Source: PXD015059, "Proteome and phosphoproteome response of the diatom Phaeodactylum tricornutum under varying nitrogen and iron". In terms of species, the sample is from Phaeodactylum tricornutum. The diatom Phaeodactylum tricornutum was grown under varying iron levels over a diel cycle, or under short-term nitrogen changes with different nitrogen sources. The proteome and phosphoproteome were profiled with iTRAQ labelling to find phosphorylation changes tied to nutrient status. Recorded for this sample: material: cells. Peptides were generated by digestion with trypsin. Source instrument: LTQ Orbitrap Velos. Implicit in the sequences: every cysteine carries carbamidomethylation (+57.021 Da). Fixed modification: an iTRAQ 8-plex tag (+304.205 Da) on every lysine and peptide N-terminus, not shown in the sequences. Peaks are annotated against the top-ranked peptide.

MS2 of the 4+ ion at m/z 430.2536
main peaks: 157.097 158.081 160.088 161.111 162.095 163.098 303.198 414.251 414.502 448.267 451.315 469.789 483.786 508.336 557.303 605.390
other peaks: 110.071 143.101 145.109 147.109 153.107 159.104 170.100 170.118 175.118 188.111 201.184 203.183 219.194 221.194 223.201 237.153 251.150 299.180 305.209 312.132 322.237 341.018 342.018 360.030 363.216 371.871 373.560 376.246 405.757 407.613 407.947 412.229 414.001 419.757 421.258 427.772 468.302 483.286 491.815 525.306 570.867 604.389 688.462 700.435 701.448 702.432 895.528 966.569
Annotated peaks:
451.315  y1
508.336  y2
605.390  y3
303.198  y3^2+
412.229  y5^2+
363.216  b3^2+
419.757  b4^2+
895.528  b5
448.267  b5^2+
966.569  b6
483.786  b6^2+
557.303  b7^2+
414.251  p-CH4SO^4+
305.209  intact tag
414.502  p-CH4SO^4+ isotope
Likeliest peptide: RTYIGAM(ox)PGK
Chance of being right: 99%
Other contenders: nothing close
Modified residues: oxidation on M7
Formula: C62[13C]14H128N20[15N]2O20S
Mass error: +2.7 ppm
Cleavages seen: 7 of 9
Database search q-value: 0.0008
From protein: Lon protease homolog, mitochondrial (PHATRDRAFT_18202, B7FSL4)
Neutral mass: 1716.985 Da
Order not shown by the fragments: R1-Y3